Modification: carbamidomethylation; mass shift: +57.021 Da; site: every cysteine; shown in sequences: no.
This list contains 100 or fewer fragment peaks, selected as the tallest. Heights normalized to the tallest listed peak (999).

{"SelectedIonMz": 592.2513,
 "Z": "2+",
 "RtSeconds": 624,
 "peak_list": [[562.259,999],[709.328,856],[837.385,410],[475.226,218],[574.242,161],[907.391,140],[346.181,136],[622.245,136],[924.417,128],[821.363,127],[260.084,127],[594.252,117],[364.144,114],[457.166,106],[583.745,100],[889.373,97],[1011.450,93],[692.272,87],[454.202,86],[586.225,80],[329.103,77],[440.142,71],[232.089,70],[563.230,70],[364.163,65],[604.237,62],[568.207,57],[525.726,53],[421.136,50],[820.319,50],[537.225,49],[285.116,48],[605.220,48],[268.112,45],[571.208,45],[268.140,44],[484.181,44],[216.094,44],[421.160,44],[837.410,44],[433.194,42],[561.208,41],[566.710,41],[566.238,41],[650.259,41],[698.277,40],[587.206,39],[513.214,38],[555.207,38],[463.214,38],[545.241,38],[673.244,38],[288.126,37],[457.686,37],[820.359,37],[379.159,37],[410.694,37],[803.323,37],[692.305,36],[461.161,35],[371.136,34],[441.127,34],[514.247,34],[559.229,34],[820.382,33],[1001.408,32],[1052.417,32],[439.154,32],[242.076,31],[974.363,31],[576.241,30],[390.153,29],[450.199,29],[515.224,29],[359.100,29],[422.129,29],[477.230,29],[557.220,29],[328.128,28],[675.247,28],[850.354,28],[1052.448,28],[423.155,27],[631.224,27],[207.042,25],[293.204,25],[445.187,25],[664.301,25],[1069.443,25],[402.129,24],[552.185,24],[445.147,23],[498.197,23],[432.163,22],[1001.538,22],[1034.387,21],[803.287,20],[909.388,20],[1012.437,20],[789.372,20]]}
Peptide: DGSSQFSEGNR
ID confidence: 99%
Chemical formula: C46H70N16O21
Theoretical neutral mass: 1182.4901 Da
Error: -1.8 ppm
Explained intensity: 56%
Cleavages seen: 7 of 10
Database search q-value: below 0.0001
Precursor neutral mass: 1182.488 Da
Stretches of unproven order: D1-G2, G9-R11
Interpreted peaks:
  232.089 a3
  242.076 b3-H2O
  260.084 b3
  346.181 y3
  450.199 int SSQF
  454.202 y8-NH3++
  457.166 b5-H2O
  475.226 y4
  525.726 y10-H2O++
  562.259 y5
  583.745 prec-NH3++
  594.252 a6
  604.237 b6-H2O
  605.220 b6-NH3
  622.245 b6
  692.305 y6-NH3
  709.328 y6
  820.319 b8-H2O
  820.359 y7-NH3
  837.385 y7
  907.391 y8-NH3
  924.417 y8
  1011.450 y9

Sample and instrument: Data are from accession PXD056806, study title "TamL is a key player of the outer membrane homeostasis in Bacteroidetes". The specimen is from Flavobacterium johnsoniae. The protein sample was treated with trypsin for digestion. The spectra were recorded on timsTOF Pro.